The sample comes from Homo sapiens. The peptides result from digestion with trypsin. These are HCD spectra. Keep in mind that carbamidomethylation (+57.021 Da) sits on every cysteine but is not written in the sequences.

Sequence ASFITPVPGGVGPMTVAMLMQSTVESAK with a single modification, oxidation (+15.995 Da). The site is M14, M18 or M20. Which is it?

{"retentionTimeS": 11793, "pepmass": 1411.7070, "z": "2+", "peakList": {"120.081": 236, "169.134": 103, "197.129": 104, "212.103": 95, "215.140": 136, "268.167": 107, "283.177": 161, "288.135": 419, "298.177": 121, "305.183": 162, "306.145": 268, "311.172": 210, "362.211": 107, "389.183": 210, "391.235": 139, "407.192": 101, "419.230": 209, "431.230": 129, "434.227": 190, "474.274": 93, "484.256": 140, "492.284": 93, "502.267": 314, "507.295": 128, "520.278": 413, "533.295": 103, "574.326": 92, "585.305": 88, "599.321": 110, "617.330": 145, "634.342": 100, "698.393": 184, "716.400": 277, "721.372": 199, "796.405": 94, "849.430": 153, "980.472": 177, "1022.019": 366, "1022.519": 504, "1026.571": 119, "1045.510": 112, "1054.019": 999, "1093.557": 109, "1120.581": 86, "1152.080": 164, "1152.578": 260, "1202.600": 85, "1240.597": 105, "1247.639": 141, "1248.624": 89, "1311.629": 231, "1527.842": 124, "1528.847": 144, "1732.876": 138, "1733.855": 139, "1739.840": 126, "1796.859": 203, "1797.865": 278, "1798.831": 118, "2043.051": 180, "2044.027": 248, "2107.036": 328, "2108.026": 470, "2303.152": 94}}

The modification is on M18: ASFITPVPGGVGPMTVAM[+15.9949]LMQSTVESAK. The ions y9 at 980.472 and y10 at 1093.557 fit M18 and not M20. Placement on M18 fits y11 at 1240.597 and y12 at 1311.629; placement on M14 does not.

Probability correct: 99%
Fragment ions: y3 +SAK at 305.183 | y4 +E at 434.227 | y5 +V at 533.295 | y6 +T at 634.342 | y7 +S at 721.372 | y8 +Q at 849.430 | y9 +M at 980.472 | y10 +L at 1093.557 | y11 +M[+15.9949] at 1240.597 | y12 +A at 1311.629 | y16 at 1739.840 | y17 +G at 1796.859 | y21 at 2107.036 | y21^2 at 1054.019 | y23 +PV at 2303.152 | y23^2 at 1152.080 | y24^2 +T at 1202.600 | b3 +ASF at 306.145 | b4 +I at 419.230 | b5 +T at 520.278 | b6 +P at 617.330 | b7 +V at 716.400 | b11 at 1026.571 | y12-CH4SO at 1247.639 | y21-CH4SO^2 at 1022.019 | y21-NH3^2 at 1045.510 | b3-H2O at 288.135 | b5-H2O at 502.267 | b6-H2O at 599.321 | b7-H2O at 698.393 | a4 at 391.235 | a5 at 492.284 | int(PV-CO) at 169.134 | int(PV) at 197.129 | int(PGG) at 212.103 | int(IT) at 215.140 | int(TPV) at 298.177 | int(VPGG) at 311.172 | int(FIT) at 362.211 | int(VAM[+15.9949]L) at 431.230 | int(PVPGGV) at 507.295 | imm(F) at 120.081 | y21-CH4SO^2+i at 1022.519 | y23^2+i at 1152.578 | y17+i at 1797.865 | y21+i at 2108.026